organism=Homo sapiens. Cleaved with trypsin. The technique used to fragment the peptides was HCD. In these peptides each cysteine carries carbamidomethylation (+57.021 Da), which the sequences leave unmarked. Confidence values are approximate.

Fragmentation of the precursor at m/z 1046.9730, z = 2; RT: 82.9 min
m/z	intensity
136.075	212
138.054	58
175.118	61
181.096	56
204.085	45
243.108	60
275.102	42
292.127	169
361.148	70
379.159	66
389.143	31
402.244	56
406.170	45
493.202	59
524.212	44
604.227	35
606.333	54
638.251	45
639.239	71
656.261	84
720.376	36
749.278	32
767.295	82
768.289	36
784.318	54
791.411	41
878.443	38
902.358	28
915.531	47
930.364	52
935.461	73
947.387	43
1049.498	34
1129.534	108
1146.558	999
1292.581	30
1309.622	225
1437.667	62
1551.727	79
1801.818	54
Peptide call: YQSYNQYPNGSANGFGAVR
Match confidence: 99%
Alternatives: nothing close
Elemental formula: C92H129N27O30; Calculated monoisotopic mass: 2091.9399 Da; Precursor mass error: -4.0 ppm; Matched intensity: 90%; Bond coverage: 14 of 18; From protein: Histone-lysine N-methyltransferase NSD3 (NSD3, Q9BZ95); Protein positions: 86-104
Interpreted peaks:
136.075: imm Y
175.118: y(1)
243.108: int. NQ
275.102: b(2)-NH3
292.127: b(2)
361.148: b(3)-H2O
379.159: b(3)
402.244: y(4)
406.170: int. YNQ
493.202: int. QSYN
524.212: b(4)-H2O
606.333: y(6)
638.251: b(5)-H2O
639.239: b(5)-NH3
656.261: b(5)
720.376: y(7)
767.295: b(6)-NH3
784.318: b(6)
791.411: y(8)
878.443: y(9)
930.364: b(7)-NH3
935.461: y(10)
947.387: b(7)
1049.498: y(11)
1129.534: y(12)-NH3
1146.558: y(12)
1292.581: y(13)-NH3
1309.622: y(13)
1437.667: y(14)
1551.727: y(15)
1801.818: y(17)